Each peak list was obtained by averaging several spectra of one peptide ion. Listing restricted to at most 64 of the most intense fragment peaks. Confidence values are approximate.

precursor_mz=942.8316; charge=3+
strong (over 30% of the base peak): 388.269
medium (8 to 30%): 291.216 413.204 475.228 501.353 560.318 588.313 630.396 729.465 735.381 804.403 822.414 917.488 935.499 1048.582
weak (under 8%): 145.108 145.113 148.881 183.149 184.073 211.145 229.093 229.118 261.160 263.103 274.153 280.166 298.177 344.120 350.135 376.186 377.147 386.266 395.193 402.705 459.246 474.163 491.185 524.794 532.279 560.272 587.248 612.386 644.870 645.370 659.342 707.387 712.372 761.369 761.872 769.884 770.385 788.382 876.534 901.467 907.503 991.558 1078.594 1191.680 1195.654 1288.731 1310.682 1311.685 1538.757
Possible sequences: {"[iTRAQ4plex]-ESNIFSIIFDNNPLSDFVELPK[iTRAQ4plex]": 0.99}
Formula: C125[13C]6H200N28[15N]2O39 | Calculated monoisotopic mass: 2825.4731 Da | Share of listed intensity explained: 88% | Bond coverage: 19 of 21 | Stretches of unproven order: S2-N3
Interpreted peaks: 291.216 = y1; 388.269 = y2; 501.353 = y3; 630.396 = y4; 729.465 = y5; 876.534 = y6; 991.558 = y7; 1078.594 = y8; 1191.680 = y9; 1288.731 = y10; 644.870 = y10^2; 274.153 = b1; 475.228 = b3; 588.313 = b4; 735.381 = b5; 822.414 = b6; 935.499 = b7; 1048.582 = b8; 1195.654 = b9; 1310.682 = b10; 1538.757 = b12; 612.386 = y4-H2O; 804.403 = b6-H2O; 917.488 = b7-H2O; 560.318 = a4; 707.387 = a5; 907.503 = a7; 183.149 = int. PL-CO; 211.145 = int. PL; 229.093 = int. NN; 229.118 = int. VE; 261.160 = int. IF; 263.103 = int. FD; 280.166 = int. PLS-H2O; 298.177 = int. PLS; 344.120 = int. DNN; 350.135 = int. SDF; 376.186 = int. IFD; 377.147 = int. FDN; 413.204 = int. PLSD; 491.185 = int. FDNN; 560.272 = int. PLSDF; 659.342 = int. PLSDFV; 145.108 = whole tag; 645.370 = y10^2 iso1; 1311.685 = b10 iso1

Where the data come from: This one is from Plasmodium falciparum. The experiment used HCD for fragmentation.